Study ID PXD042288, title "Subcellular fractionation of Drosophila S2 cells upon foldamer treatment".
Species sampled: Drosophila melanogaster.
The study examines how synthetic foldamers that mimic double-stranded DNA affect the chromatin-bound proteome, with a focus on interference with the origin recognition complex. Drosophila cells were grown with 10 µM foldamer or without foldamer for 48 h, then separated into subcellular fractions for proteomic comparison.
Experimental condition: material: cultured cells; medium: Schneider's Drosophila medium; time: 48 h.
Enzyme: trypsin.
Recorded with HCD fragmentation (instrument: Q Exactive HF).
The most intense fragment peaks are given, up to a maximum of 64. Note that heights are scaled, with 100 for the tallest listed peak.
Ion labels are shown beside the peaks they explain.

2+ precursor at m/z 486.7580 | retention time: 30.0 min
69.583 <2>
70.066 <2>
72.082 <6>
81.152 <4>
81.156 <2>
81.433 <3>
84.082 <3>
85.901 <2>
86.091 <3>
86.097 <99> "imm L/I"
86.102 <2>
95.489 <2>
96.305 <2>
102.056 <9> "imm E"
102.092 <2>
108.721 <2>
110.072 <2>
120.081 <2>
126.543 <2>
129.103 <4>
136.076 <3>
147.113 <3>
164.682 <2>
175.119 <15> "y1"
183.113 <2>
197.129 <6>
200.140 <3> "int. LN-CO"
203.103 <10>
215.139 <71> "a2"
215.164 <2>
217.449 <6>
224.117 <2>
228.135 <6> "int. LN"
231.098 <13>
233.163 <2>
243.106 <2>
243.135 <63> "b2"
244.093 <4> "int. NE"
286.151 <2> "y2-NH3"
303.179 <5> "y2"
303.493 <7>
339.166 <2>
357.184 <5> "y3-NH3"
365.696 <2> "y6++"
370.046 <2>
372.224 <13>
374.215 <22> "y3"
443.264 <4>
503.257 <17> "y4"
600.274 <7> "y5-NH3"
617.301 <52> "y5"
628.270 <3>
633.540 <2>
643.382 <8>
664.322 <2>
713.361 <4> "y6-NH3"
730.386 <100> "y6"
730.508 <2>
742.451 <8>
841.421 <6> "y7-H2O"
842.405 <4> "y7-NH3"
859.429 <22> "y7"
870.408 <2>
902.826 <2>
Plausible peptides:
  LELNEAQR	near certain, 99%
Modifications: none
Chemical formula: C40H69N13O15
Theoretical neutral mass: 971.5036 Da
Error: -2.2 ppm
Explained intensity: 77%
Bonds covered: 7 of 7
Order not fixed by the main ion series: none